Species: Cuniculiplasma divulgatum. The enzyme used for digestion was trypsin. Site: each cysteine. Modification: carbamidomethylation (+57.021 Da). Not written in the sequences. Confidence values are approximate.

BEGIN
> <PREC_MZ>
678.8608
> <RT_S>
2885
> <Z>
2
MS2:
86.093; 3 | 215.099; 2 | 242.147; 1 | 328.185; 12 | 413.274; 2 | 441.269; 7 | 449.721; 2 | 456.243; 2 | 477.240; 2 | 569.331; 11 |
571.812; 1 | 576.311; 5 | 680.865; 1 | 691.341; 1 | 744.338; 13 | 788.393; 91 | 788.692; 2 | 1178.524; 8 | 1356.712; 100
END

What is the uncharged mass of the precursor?
Result 1355.707 Da; calc: (m/z − 1.00728) × 2.

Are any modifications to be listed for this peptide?
None to report.

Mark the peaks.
{"y(4)": 477.240, "y(5) +V": 576.311, "y(6) +D": 691.341, "y(7) +P": 788.393, "y(10)^2 +IIQ": 571.812, "b(2) +VD": 215.099, "b(3) +I": 328.185, "b(4) +I": 441.269, "b(5) +Q": 569.331, "y(8)-H2O^2": 449.721, "a(4)": 413.274, "p": 1356.712}

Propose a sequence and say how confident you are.
  VDIIQPDVTNSR, probability 0.99